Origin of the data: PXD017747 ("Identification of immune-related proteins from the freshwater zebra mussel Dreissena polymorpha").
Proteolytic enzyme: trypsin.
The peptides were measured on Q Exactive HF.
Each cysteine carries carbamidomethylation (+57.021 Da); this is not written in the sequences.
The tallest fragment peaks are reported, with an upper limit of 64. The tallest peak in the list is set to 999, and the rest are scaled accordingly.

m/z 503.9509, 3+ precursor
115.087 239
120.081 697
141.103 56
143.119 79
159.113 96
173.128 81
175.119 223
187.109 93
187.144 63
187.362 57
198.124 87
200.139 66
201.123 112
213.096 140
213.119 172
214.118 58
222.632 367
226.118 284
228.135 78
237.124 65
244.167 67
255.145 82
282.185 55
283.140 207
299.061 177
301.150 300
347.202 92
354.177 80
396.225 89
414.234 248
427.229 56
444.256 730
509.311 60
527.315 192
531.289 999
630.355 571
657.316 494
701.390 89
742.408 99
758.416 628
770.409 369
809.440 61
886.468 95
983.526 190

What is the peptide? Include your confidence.
1) ISVNLPQGAVSPATR (prob. 0.99)

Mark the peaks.
y5 = 531.289, y4 = 444.256, y8 = 758.416, y6 = 630.355, y4^2 = 222.632, internal SVN = 301.150, internal PQ = 226.118, b4 = 414.234, y1 = 175.119, internal PQG = 283.140, b5 = 527.315, y10 = 983.526, b2 = 201.123, internal SV-CO = 159.113, y9 = 886.468, internal SV = 187.109, y3 = 347.202, y7 = 701.390, b4-H2O = 396.225, internal PQ-CO = 198.124, a2 = 173.128, internal PQGA = 354.177, internal NL = 228.135, internal NL-CO = 200.139, b8 = 809.440, b5-H2O = 509.311, y4-NH3^2 = 214.118, y4-NH3 = 427.229, b3-H2O = 282.185

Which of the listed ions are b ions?
b2, b4, b5 and b8.

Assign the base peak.
That's y5 at m/z 531.289, in other words the last 5 residues (SPATR), charge 1+.

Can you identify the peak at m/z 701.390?
m/z 701.390 is labelled y7, which refers to the last 7 residues (AVSPATR), charge 1+.

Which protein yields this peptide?
Reelin (DPMN_131701, A0A9D4FR46), residues 527 to 541; it is shared, with other genes numbering 1.